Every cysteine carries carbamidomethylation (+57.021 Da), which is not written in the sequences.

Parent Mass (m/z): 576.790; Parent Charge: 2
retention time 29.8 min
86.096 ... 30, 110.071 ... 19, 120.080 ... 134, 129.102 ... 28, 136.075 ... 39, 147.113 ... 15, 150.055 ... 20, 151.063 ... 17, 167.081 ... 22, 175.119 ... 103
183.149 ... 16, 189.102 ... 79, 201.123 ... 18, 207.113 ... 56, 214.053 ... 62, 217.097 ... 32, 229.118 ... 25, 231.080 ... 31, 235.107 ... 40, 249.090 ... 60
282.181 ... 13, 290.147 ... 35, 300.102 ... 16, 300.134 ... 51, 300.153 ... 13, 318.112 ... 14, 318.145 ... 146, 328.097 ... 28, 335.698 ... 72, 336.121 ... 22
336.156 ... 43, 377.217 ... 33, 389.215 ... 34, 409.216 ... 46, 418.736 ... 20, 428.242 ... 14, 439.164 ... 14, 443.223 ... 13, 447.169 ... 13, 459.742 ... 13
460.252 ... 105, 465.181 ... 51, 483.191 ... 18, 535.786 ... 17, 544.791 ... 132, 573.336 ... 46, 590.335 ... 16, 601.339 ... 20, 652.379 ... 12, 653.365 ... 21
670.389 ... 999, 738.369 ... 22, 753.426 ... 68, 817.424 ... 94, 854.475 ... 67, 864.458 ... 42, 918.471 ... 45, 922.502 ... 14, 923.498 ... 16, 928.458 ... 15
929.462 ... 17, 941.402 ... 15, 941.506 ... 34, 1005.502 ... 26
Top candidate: FSTM[+15.9949]PIAVDR, 99%
PTMs: oxidation on M4
Molecular formula: C50H81N13O16S
Calculated mass: 1151.5645 Da
Matched intensity: 79%
Bonds covered: 9 of 9
Neutral mass: 1151.565 Da
Order taken from the database: none
Peak assignments:
y1: 175.119
y2: 290.147
y3: 389.215
y4: 460.252
y5: 573.336
y6: 670.389
y6²⁺: 335.698
y7: 817.424
y7²⁺: 409.216
y8: 918.471
y8²⁺: 459.742
y9: 1005.502
b2: 235.107
b3: 336.156
b4: 483.191
y4-NH3: 443.223
y6-H2O: 652.379
y6-NH3: 653.365
y7-CH4SO: 753.426
y7-CH4SO²⁺: 377.217
y8-CH4SO: 854.475
y9-CH4SO: 941.506
b2-H2O: 217.097
b3-H2O: 318.145
b4-H2O: 465.181
a2: 207.113
precursor-CH4SO²⁺: 544.791
internal-TM[+15.9949]-H2O: 231.080
internal-TM[+15.9949]: 249.090
internal-PIA: 282.181
internal-STM[+15.9949]-H2O: 318.112
internal-STM[+15.9949]: 336.121
imm(L/I): 86.096
imm(F): 120.080

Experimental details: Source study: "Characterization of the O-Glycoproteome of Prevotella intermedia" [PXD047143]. In terms of species, the sample is from Prevotella intermedia ATCC 25611 = DSM 20706. Recorded for this sample: strain: ATCC 25611. The digesting enzyme was trypsin. The instrument in this experiment was Orbitrap Fusion Lumos.